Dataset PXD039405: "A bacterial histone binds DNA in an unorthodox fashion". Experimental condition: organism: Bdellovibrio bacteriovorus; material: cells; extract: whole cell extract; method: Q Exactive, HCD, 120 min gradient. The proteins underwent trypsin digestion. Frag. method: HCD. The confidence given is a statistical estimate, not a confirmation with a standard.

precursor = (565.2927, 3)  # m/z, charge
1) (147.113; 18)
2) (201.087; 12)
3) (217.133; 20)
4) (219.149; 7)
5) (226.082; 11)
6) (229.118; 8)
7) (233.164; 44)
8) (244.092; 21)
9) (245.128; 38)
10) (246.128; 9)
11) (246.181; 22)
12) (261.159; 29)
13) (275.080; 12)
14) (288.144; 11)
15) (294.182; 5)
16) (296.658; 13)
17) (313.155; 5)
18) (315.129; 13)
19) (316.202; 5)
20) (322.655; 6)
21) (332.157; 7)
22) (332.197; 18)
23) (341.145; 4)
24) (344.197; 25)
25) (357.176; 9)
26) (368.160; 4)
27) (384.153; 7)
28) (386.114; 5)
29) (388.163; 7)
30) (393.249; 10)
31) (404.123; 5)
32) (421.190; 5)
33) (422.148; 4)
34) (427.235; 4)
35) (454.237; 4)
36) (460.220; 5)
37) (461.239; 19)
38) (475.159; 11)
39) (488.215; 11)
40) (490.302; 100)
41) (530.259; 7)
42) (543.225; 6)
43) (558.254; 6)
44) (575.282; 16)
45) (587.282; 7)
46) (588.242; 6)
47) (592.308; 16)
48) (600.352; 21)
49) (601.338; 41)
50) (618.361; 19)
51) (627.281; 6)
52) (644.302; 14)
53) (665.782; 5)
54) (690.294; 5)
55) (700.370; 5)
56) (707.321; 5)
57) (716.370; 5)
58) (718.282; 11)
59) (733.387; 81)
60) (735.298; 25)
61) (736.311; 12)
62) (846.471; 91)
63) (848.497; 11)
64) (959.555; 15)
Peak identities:
y1 +K	147.11
y2 +V	246.18
y3 +F	393.25
y4 +P	490.30
y5 +Q	618.36
y6 +D	733.39
y7 +L	846.47
y8 +L	959.56
b2 +FL	261.16
b3 +A	332.20
b4 +E	461.24
b5 +N	575.28
y5-NH3	601.34
b5-NH3	558.25
b6-NH3	718.28
a2	233.16
internal AE	201.09
internal PF-CO	217.13
internal EN-H2O	226.08
internal LD	229.12
internal EN	244.09
internal PF	245.13
internal NC[Carbamidomethyl]	275.08
internal AEN	315.13
internal DQP	341.15
internal PFV	344.20
internal LDQ	357.18
internal ENC[Carbamidomethyl]-H2O	386.11
internal NC[Carbamidomethyl]L	388.16
internal ENC[Carbamidomethyl]	404.12
internal AENC[Carbamidomethyl]	475.16
internal DQPF	488.22
Top hit: FLAENC[Carbamidomethyl]LLDQPFVK
ID confidence: 99%
Modifications: carbamidomethylation on C6
Chemical formula: C78H120N18O22S
Calculated monoisotopic mass: 1692.8545 Da
Matched intensity: 74%
Bonds covered: 12 of 13
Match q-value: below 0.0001
From protein: Elongation factor Ts (tsf, P61331)
Position in protein: 242-255
Taxon: Bdellovibrio bacteriovorus
Stretches of unproven order: F1-L2